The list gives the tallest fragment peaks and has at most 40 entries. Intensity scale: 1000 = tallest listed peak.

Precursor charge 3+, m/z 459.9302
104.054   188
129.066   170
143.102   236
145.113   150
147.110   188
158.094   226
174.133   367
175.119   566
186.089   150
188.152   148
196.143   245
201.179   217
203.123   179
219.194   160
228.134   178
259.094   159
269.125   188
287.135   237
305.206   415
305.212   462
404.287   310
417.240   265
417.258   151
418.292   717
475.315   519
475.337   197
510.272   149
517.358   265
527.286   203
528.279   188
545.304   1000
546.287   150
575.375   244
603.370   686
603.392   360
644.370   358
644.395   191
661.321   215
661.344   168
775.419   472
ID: (itraq8)-IGQMVQIER [0.99]
Monoisotopic mass: 1376.7753 Da
Share of listed intensity explained: 56%
Bond coverage: 7 of 8
Measured neutral mass: 1376.769 Da
What each peak is:
Imm-M: 104.05
y1-NH3: 158.09
y1: 175.12
internal VQ: 228.13
y2-NH3: 287.14
intact tag: 305.21
y3: 417.24
b1: 418.29
b2: 475.32
y4-H2O: 527.29
y4-NH3: 528.28
y4: 545.30
a3: 575.38
b3: 603.37
y5: 644.37
y6: 775.42

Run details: Source organism: Arachis hypogaea. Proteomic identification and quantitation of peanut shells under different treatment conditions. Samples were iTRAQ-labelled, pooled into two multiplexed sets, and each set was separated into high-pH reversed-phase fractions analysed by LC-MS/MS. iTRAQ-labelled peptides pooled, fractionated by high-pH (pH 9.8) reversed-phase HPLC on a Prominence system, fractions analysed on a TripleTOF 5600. Sample details: run type: fraction series; material: shell; extract: high-pH reversed-phase peptide fraction; itraq channels: mixed treatment conditions. The sample was digested using trypsin. The measurements were made on TripleTOF 5600.